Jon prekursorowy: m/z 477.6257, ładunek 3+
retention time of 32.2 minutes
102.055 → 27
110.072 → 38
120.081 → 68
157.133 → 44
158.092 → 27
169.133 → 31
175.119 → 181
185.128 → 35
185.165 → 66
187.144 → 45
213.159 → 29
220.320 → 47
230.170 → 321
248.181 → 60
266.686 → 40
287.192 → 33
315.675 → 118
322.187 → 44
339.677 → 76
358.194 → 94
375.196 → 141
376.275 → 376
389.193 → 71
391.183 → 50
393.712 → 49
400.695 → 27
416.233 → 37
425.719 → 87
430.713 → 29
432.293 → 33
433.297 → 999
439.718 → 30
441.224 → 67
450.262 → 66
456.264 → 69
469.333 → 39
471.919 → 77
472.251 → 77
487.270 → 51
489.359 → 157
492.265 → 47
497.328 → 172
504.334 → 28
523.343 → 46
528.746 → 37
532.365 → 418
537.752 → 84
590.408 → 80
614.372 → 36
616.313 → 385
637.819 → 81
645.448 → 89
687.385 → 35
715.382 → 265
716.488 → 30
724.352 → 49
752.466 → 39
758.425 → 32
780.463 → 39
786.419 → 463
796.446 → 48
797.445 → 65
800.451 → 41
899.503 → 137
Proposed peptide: (tmt)-AGEEVALVGK(tmt)
Posterior probability: 99%
Mods: a TMT 6/10/11-plex tag on the N-terminus and a TMT 6/10/11-plex tag on K10 | Elemental formula: C58[13C]8H113N13[15N]2O19 | Monoisotopic mass: 1429.8546 Da | Precursor error: +0.5 ppm | Explained intensity: 57% | Bond coverage: 7 of 9 | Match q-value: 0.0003 | Source protein: sulfate adenylyltransferase (sat, A0A6P1ZKR7) | Species: Oceanidesulfovibrio marinus | Order not shown by the fragments: A1-E3
Interpreted peaks: 102.055: immonium E, 157.133: internal-AL-CO, 185.128: internal-AL, 185.165: internal-LV-CO, 213.159: internal-LV, 230.170: cleaved tag, 266.686: y3++, 376.275: y1, 433.297: y2, 487.270: b3, 532.365: y3, 616.313: b4, 645.448: y4, 687.385: a5, 715.382: b5, 716.488: y5, 758.425: a6, 786.419: b6, 899.503: b7

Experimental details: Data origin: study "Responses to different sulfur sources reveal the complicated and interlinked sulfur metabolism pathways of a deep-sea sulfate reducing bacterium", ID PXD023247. The sample comes from Oceanidesulfovibrio marinus. Experimental condition: run type: fraction series; strain: CS1; material: cells. Digested with trypsin. Spectra were recorded on Q Exactive Plus using HCD fragmentation.